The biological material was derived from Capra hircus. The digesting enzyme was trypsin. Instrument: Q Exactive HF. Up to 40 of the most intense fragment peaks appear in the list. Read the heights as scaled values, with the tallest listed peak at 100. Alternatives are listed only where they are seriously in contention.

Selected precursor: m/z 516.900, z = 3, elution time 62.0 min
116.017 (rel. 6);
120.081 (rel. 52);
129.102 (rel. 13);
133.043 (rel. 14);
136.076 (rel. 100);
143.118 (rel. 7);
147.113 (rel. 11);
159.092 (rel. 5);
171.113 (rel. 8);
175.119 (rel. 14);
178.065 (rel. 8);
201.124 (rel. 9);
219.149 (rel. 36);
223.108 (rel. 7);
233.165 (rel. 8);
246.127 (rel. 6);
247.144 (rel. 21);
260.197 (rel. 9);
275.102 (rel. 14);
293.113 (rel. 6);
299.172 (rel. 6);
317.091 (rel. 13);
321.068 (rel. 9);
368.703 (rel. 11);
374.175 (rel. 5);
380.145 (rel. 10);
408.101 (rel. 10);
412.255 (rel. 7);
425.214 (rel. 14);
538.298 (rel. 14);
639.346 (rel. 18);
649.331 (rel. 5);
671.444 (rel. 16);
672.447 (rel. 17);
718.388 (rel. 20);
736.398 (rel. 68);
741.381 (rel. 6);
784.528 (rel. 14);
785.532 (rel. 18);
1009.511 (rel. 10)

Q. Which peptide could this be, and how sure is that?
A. [Acetyl]-SYSC[Carbamidomethyl]C[Carbamidomethyl]LPTLSYR [99%]

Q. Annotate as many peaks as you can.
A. 175.119 y(1), 425.214 y(3), 538.298 y(4), 639.346 y(5), 736.398 y(6), 368.703 y(6)++, 1009.511 y(8), 293.113 b(2), 380.145 b(3), 718.388 y(6)-H2O, 275.102 b(2)-H2O, 201.124 LS internal, 321.068 C[Carbamidomethyl]C[Carbamidomethyl] internal, 408.101 SC[Carbamidomethyl]C[Carbamidomethyl] internal, 133.043 imm C(cam), 136.076 imm Y

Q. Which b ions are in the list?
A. b2 and b3.